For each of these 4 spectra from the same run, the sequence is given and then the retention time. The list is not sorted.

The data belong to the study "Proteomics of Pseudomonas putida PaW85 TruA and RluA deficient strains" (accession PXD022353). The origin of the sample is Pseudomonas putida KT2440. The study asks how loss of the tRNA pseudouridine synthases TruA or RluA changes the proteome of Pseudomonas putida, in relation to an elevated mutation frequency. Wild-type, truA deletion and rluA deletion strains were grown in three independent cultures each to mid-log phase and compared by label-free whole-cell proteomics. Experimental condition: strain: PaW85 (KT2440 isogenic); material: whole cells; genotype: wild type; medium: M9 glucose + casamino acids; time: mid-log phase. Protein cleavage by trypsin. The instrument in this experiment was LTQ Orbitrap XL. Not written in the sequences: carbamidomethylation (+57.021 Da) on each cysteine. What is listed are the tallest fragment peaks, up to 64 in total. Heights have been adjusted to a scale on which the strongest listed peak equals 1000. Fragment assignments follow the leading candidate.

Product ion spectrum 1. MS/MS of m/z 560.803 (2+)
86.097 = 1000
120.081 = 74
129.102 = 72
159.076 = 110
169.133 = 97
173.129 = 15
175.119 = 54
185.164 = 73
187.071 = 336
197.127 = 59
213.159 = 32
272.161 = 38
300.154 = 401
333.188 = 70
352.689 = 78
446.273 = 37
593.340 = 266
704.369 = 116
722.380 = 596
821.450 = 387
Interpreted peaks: y1 +R (175.119), y3 +SA (333.188), y4 +L (446.273), y5 +F (593.340), y6 +E (722.380), y7 +V (821.450), b2 +DA (187.071), b3 +L (300.154), y6-H2O (704.369), y6-H2O++ (352.689), a2 (159.076), a3 (272.161), internal LV-CO (185.164), internal LV (213.159), immonium L/I (86.097), immonium F (120.081)
Top candidate: DALVEFLSAR
Posterior probability: 0.99
Other possibilities: none close
RT: 195.3 min

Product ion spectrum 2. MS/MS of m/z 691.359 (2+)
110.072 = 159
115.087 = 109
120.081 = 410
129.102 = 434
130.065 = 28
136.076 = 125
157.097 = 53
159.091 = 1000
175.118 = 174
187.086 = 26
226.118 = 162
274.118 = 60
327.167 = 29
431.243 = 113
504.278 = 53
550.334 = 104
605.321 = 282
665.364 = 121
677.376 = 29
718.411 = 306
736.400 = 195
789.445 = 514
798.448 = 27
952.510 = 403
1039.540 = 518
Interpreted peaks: y1 +R (175.118), y4 +ELS (504.278), y5 +T (605.321), y6 +L (718.411), y7 +A (789.445), y8 +Y (952.510), y9 +S (1039.540), b2 +GV (157.097), a2 (129.102), internal WS (274.118), immonium Y (136.076), immonium W (159.091)
Top candidate: GVWSYALTELSR
Posterior probability: 0.99
Other possibilities: none close
RT: 206.0 min

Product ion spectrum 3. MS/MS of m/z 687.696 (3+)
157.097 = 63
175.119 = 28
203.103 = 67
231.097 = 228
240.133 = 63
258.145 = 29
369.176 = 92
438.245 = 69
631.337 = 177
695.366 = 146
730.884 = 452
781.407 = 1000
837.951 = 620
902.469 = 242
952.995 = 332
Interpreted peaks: y1 +R (175.119), y7++ (438.245), y11++ (631.337), y12++ +Q (695.366), y13++ +A (730.884), y14++ +T (781.407), y15++ +L (837.951), y16++ +E (902.469), y17++ +T (952.995), b2 +GV (157.097), b3 +T (258.145), b3-H2O (240.133), b4-H2O (369.176), internal TE-CO (203.103), internal TE (231.097)
Top candidate: GVTELTAQAISDAICSIRR
Posterior probability: 0.99
Other possibilities: none close
RT: 235.1 min

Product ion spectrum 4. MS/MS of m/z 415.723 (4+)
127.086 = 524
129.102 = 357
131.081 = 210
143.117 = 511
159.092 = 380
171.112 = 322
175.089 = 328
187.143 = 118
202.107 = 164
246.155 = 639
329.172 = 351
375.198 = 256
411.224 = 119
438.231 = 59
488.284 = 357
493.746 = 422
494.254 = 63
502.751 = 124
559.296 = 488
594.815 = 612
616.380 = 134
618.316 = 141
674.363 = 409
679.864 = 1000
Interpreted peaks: y2 +AR (246.155), y3 +E (375.198), y5 +DK (618.316), y7++ +EK (438.231), y8++ +E (502.751), y9++ +L (559.296), y10++ +A (594.815), y12++ +GL (679.864), b2 +VA (171.112), y8-H2O++ (493.746), a2 (143.117), p-H2O++++ (411.224)
Top candidate: VAMGLALEEKDKEAR
Posterior probability: 0.99
Other possibilities: none close
RT: 82.2 min